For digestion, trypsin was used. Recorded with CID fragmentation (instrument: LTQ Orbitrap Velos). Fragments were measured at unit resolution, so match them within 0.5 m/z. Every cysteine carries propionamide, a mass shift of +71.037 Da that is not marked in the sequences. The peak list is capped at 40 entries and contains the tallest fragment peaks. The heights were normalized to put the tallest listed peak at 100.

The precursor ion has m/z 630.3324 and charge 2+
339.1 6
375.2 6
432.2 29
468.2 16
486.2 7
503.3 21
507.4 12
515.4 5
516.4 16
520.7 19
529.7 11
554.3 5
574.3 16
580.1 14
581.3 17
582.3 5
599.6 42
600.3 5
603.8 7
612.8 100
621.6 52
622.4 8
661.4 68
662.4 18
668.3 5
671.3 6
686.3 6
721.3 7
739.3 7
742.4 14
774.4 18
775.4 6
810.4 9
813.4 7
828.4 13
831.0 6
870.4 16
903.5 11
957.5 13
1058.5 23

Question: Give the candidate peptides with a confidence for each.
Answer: EVQEISAAGSLR
Confidence: 99%

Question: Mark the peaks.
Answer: b3-H2O = 339.1, y3 = 375.2, y4 = 432.2, b4-H2O = 468.2, b4 = 486.2, y5 = 503.3, y10-H2O++ = 507.4, y10++ = 516.4, y6 = 574.3, b5-H2O = 581.3, p-H2O++ = 621.6, y7 = 661.4, y7 isotope = 662.4, b6-H2O = 668.3, b6 = 686.3, b7-H2O = 739.3, y8 = 774.4, y8 isotope = 775.4, b8-H2O = 810.4, b8 = 828.4, y9 = 903.5